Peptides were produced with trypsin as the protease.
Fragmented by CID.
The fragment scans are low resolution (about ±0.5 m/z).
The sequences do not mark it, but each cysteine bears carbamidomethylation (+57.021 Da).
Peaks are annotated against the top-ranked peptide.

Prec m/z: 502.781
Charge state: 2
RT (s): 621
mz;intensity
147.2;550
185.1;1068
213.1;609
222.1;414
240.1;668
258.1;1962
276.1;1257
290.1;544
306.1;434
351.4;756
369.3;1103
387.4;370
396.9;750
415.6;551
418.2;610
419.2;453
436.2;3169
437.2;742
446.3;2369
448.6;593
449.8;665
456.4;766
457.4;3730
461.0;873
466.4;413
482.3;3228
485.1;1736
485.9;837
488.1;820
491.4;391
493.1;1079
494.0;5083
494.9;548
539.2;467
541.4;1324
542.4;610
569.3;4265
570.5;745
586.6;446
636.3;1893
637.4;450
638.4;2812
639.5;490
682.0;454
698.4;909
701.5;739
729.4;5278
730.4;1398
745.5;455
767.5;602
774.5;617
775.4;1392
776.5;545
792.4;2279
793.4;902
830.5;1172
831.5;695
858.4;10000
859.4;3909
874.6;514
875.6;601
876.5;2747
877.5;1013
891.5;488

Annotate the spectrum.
{"147.2": "y(1)", "276.1": "y(2)", "436.2": "y(3)", "636.3": "y(5)", "792.4": "y(6)", "891.5": "y(7)", "446.3": "y(7)++", "213.1": "b(2)", "369.3": "b(3)", "456.4": "b(4)", "569.3": "b(5)", "729.4": "b(6)", "858.4": "b(7)", "258.1": "y(2)-H2O", "418.2": "y(3)-H2O", "775.4": "y(6)-NH3", "351.4": "b(3)-H2O", "185.1": "a(2)", "830.5": "a(7)", "494.0": "p-H2O++", "437.2": "y(3) M+1", "570.5": "b(5) M+1", "637.4": "y(5) M+1", "730.4": "b(6) M+1", "776.5": "y(6)-NH3 M+1", "793.4": "y(6) M+1", "859.4": "b(7) M+1"}

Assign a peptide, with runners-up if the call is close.
* IVRSICEK (prob. 0.99)

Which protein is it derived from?
Threonine synthase (thrC, P04990), residues 138 to 145.